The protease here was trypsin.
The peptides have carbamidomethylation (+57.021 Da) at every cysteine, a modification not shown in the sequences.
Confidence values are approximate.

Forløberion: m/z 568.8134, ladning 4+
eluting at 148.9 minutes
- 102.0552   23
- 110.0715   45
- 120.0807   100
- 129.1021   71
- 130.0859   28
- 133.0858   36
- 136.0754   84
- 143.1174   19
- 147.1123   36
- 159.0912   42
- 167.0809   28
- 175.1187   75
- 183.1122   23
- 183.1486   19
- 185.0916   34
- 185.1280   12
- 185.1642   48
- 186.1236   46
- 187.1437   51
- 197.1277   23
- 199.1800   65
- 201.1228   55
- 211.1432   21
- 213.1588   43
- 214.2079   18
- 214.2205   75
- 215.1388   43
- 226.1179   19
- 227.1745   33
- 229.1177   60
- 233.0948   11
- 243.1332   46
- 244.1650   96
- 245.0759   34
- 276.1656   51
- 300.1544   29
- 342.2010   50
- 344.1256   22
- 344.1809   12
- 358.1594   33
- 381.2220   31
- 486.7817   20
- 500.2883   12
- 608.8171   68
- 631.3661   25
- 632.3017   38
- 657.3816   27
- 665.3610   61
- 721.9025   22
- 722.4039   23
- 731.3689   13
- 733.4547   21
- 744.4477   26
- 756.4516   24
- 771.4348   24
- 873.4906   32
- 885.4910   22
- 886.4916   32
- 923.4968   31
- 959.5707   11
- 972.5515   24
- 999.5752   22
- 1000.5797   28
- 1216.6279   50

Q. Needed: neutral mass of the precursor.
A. 2271.224 Da [(m/z − 1.00728) × 4].

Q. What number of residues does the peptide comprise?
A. Length: 20 residues.

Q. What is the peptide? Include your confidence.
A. IADFQGVVLIDEVELHLHPK, very strong

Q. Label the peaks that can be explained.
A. {"120.0807": "imm(F)", "244.1650": "y2", "129.1021": "y1-18", "608.8171": "y10^2", "665.3610": "y11^2", "1216.6279": "y10", "342.2010": "LID internal", "110.0715": "imm(H)", "632.3017": "b6", "147.1123": "y1", "358.1594": "IDE internal", "873.4906": "y7", "381.2220": "y3", "300.1544": "b3", "130.0859": "y1-17", "744.4477": "y6", "631.3661": "y5", "771.4348": "y13^2", "972.5515": "y8", "722.4039": "y12^2 isotope", "102.0552": "imm(E)", "721.9025": "y12^2", "486.7817": "y8^2", "731.3689": "b7", "185.1280": "b2"}

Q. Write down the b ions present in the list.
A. b2, b3, b6 and b7.

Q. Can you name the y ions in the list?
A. y1, y2, y3, y5, y6, y7, y8, y10, y11, y12 and y13.

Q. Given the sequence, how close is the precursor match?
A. theoretical_mz=568.8139; error=-0.8 ppm.